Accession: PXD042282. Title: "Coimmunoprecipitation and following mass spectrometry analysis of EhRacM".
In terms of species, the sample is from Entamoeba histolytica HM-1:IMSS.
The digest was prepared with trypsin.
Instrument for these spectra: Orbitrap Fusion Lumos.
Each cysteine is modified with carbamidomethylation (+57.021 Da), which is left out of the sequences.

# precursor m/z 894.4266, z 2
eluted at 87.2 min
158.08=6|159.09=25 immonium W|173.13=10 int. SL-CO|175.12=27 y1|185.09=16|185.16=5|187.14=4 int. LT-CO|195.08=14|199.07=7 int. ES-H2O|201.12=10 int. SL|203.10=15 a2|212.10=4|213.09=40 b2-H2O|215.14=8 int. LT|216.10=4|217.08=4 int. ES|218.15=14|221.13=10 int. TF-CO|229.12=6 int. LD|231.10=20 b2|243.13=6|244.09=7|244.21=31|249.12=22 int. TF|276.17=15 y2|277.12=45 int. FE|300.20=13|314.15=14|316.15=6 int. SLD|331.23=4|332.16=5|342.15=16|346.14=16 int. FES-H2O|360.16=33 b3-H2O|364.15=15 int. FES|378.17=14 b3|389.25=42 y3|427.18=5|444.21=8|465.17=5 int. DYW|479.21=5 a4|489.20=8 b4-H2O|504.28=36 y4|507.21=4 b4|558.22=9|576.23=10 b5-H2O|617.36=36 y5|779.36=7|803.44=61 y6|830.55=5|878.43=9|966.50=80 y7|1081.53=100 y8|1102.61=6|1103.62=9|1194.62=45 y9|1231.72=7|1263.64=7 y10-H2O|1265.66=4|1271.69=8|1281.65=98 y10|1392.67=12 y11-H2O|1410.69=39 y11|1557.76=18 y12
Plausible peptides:
- ETFESLDYWIDLTR 0.99
Elemental formula: C82H118N18O27
Monoisotopic mass: 1786.8414 Da
Error: -1.5 ppm
Matched intensity: 80%
Bond coverage: 12 of 13
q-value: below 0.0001
Organism: Entamoeba histolytica
Precursor neutral mass: 1786.839 Da
Order not fixed by the main ion series: E1-T2